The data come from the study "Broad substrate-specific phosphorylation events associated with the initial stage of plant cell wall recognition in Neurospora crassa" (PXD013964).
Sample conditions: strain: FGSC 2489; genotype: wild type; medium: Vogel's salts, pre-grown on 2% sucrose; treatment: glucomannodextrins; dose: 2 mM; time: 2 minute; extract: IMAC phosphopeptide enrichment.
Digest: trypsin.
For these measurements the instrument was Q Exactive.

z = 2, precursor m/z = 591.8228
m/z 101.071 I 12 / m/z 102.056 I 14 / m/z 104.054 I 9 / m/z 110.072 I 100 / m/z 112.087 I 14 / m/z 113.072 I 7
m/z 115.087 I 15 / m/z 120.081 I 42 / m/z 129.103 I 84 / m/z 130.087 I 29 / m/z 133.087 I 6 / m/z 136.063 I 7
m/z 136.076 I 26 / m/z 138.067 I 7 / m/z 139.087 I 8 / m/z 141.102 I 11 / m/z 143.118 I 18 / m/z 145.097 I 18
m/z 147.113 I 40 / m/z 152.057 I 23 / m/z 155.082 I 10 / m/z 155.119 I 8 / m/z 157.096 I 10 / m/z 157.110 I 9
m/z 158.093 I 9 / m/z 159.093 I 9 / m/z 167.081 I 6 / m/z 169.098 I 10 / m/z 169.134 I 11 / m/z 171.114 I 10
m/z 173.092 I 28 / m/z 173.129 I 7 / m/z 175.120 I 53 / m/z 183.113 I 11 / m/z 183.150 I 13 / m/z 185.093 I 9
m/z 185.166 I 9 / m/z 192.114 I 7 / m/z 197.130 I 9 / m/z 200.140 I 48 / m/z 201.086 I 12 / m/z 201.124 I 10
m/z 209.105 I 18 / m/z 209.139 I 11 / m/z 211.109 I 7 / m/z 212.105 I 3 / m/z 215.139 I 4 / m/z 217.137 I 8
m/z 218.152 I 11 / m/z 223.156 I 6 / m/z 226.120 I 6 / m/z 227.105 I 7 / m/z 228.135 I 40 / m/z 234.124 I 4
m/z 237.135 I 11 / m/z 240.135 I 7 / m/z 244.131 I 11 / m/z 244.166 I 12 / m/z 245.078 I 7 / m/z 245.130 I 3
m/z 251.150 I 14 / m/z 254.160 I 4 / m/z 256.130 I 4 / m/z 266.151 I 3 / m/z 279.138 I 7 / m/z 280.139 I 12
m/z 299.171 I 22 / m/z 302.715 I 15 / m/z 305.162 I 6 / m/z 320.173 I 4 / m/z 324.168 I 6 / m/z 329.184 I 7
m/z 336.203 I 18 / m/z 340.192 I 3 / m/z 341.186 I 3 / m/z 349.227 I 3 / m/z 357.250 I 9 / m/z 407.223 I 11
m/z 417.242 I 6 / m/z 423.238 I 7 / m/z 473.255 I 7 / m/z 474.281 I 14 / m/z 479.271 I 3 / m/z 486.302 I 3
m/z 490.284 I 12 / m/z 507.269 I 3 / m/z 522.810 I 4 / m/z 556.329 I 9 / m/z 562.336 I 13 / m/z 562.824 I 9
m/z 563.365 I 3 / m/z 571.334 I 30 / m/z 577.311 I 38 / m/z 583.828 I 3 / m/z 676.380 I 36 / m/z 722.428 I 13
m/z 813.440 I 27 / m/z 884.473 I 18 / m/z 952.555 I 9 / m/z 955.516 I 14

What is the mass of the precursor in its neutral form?
M = (m/z − 1.00728) × 2 = 1181.631 Da.

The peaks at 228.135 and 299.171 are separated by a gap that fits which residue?
The gap equals 71.036 and corresponds to alanine (A), which has a residue mass of 71.037.

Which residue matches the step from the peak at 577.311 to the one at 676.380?
The interval measures 99.069 and matches valine (V), residue mass 99.068.

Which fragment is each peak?
m/z 175.120: y1 +R
m/z 490.284: y4 +PAF
m/z 577.311: y5 +S
m/z 676.380: y6 +V
m/z 813.440: y7 +H
m/z 407.223: y7^2
m/z 884.473: y8 +A
m/z 955.516: y9 +A
m/z 228.135: b2 +NL
m/z 299.171: b3 +A
m/z 507.269: b5 +AH
m/z 157.110: y1-H2O
m/z 158.093: y1-NH3
m/z 305.162: y2-NH3
m/z 473.255: y4-NH3
m/z 211.109: b2-NH3
m/z 245.130: b5-H2O^2
m/z 200.140: a2
m/z 479.271: a5
m/z 256.130: SPA internal
m/z 280.139: AAH internal
m/z 324.168: HVS internal
m/z 110.072: H immonium
m/z 112.087: R-NH3 immonium
m/z 120.081: F immonium

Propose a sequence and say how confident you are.
NLAAHVSPAFR
How sure: almost certain, 99%
Other possibilities: nothing close

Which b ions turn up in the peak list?
b2, b3 and b5.

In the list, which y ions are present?
y1, y4, y5, y6, y7, y8 and y9.

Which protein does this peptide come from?
40S ribosomal protein S11 (NCU03102, Q7SFZ2), residues 111 to 121.

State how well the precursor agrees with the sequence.
With a calculated m/z of 591.8225, the error comes to +0.4 ppm.